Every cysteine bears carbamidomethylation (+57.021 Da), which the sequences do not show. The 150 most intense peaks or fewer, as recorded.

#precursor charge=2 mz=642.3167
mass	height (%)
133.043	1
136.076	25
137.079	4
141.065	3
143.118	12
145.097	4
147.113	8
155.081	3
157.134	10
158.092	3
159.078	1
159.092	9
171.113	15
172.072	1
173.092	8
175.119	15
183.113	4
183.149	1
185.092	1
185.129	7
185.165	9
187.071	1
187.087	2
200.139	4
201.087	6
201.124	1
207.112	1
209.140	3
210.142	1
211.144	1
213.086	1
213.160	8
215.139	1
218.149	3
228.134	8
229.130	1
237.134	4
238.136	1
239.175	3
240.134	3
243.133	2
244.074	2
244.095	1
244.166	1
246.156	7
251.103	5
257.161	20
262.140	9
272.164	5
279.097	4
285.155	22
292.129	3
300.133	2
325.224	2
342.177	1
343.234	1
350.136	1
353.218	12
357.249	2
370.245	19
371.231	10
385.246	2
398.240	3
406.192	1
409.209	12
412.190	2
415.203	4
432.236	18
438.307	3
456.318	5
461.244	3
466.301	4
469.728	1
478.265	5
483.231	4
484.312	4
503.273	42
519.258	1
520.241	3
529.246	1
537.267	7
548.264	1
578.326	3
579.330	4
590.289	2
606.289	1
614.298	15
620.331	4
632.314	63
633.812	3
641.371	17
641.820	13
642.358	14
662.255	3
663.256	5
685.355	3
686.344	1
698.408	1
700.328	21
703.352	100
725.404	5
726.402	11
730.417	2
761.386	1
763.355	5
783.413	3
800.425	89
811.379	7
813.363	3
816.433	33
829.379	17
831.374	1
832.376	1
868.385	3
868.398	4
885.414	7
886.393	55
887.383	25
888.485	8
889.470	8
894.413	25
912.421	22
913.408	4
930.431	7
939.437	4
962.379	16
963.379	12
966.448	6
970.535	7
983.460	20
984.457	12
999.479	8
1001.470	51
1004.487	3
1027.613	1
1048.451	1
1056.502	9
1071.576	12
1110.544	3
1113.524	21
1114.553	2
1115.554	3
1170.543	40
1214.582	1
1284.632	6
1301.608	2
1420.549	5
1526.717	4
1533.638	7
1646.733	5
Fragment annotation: y(1) +K (147.113); y(2) +D (262.140); y(3) +F (409.209); y(4) +Q (537.267); y(5) +Y (700.328); y(6) +E (829.379); y(7) +G (886.393); y(8) +L (999.479); y(9) +G (1056.502); y(10) +G (1113.524); y(11) +G (1170.543); b(2) +LG (171.113); b(3) +G (228.134); b(4) +G (285.155); b(5) +L (398.240); y(4)-H2O (519.258); y(4)-NH3 (520.241); y(7)-H2O (868.385); y(10)-H2O++ (548.264); b(10)-H2O (1004.487); a(2) (143.118); a(3) (200.139); a(4) (257.161); a(5) (370.245); int(GGG) (172.072); int(GEY) (350.136); immonium Y (136.076); immonium Y isotope (137.079)
Candidate sequences:
1. LGGGLGEYQFDK	99%
Modified residues: none
Chemical formula: C58H86N14O19
Precursor mass error: -0.4 ppm
Intensity explained: 26%
Cleavages seen: 11 of 11
Source protein: Ferritin (NEMVEDRAFT_v1g208427, A7S8I5)
Position in protein: 231-242
Protein's organism: Nematostella vectensis
Observed mass: 1282.619 Da

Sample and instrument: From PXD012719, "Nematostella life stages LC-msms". The sample was taken from Nematostella vectensis. Digestion: trypsin. Instrument = Q Exactive. The peak lists were processed by MaxQuant, which moves fragments of known charge to their 1+ m/z.